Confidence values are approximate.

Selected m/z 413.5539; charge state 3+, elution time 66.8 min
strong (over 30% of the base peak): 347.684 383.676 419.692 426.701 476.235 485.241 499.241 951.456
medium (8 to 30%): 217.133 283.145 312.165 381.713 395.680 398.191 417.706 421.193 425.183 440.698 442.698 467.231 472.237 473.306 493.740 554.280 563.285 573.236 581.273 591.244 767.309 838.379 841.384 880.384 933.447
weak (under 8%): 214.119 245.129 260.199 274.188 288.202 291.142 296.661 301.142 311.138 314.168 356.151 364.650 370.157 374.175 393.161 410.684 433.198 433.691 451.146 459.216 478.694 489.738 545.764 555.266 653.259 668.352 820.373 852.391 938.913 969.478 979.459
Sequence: unidentified
Neutral mass: 1237.640 Da

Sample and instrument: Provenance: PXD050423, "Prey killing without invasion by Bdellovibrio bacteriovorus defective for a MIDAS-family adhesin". Sample details: organism: Escherichia coli prey with Bdellovibrio bacteriovorus predator; strain: B. bacteriovorus HD100 Δbd0875 on E. coli S17-1; material: empty bdelloplasts enriched by Percoll gradient; genotype: predator deletion of bd0875 (MIDAS adhesin). Protease: trypsin. The spectra come from Q Exactive, and fragmentation was by HCD.